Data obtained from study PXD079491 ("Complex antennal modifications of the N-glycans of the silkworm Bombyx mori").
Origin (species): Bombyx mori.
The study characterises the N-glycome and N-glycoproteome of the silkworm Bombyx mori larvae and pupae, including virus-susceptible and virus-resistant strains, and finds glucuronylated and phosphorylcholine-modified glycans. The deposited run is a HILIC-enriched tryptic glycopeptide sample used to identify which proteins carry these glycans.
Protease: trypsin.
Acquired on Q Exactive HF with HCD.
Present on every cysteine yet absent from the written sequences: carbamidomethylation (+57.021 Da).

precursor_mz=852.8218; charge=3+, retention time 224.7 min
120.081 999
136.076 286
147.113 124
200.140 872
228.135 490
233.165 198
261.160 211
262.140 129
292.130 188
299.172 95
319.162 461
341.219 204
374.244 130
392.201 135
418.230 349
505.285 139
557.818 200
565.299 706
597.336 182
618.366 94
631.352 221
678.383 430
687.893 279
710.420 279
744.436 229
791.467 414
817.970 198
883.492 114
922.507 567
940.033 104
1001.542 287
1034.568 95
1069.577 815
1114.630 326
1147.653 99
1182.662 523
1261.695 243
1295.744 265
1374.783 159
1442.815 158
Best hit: NILGQAIYQLFIIFMLLFVGDK 0.99
Explained intensity: 86%; Bonds covered: 17 of 21; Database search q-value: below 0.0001; Order not shown by the fragments: N1-I2, G4-A6, Y8-Q9
Assigned peaks: 120.08 = F immonium | 136.08 = Y immonium | 147.11 = y1 | 200.14 = a2 | 228.14 = b2 | 233.17 = internal LF-28 | 261.16 = internal LF | 262.14 = y2 | 292.13 = internal YQ | 299.17 = internal LGQ | 319.16 = y3 | 341.22 = b3 | 374.24 = internal LFI | 392.20 = internal IFM | 418.23 = y4 | 505.29 = internal IIFM | 565.30 = y5 | 597.34 = b6 | 678.38 = y6 | 710.42 = b7 | 791.47 = y7 | 922.51 = y8 | 1001.54 = b9 | 1069.58 = y9 | 1114.63 = b10 | 1182.66 = y10 | 1261.70 = b11 | 1295.74 = y11 | 1374.78 = b12 | 1442.82 = y12